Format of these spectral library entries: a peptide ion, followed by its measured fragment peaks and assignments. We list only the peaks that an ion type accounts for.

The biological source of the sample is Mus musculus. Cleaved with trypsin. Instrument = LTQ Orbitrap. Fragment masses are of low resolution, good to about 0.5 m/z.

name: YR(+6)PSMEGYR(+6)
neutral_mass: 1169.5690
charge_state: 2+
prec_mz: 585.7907
mz: [181.2,309.2,326.3,344.3,401.3,402.2,423.3,576.5,613.4,641.4,748.3,770.4,771.5,827.5,828.5,845.4,846.4,990.5,991.5]
intensity: [5.2,30.9,24.3,4.7,26.4,1.9,4.2,75.5,3.9,2.5,2.7,33.2,8.8,9.4,4.9,100.0,18.7,11.0,3.2]
ion: ["y1","b2-NH3","b2","y2","y3","y3 M+1","b3","precursor-H2O²⁺","a5","b5","y6","b6","b6 M+1","b7","b7 M+1","y7","y7 M+1","b8","b8 M+1"]
Match confidence: almost certain, 99%

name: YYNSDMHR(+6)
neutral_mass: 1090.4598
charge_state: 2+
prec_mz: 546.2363
mz: [299.2,318.3,327.2,374.3,449.3,450.4,537.7,564.3,643.2,651.4,652.5,765.2,766.3,911.4]
intensity: [62.0,4.1,14.2,16.2,17.0,5.1,74.7,8.1,2.0,29.5,2.6,100.0,10.9,17.4]
ion: ["a2","y2","b2","y6-H2O²⁺","y3","y3 M+1","precursor-H2O²⁺","y4","b5","y5","y5 M+1","y6","y6 M+1","b7"]
Match confidence: almost certain, 99%

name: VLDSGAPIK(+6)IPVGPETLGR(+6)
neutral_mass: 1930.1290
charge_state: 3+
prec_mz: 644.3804
mz: [328.3,452.3,454.3,466.5,543.2,599.0,627.3,678.5,694.9,730.5,735.6,759.0,802.4,834.5,860.0,887.5,931.6,1000.7]
intensity: [3.2,2.3,3.1,30.0,17.9,8.9,47.4,10.1,100.0,9.9,14.9,16.6,16.4,6.6,63.1,4.0,21.2,15.1]
ion: ["b3","y4","b5-H2O","y9²⁺","b6","b12²⁺","b13²⁺","y6","y13²⁺","y14²⁺","y7","y15²⁺","y16²⁺","y8","y17²⁺","b9","y9","b10"]
Match confidence: almost certain, 99%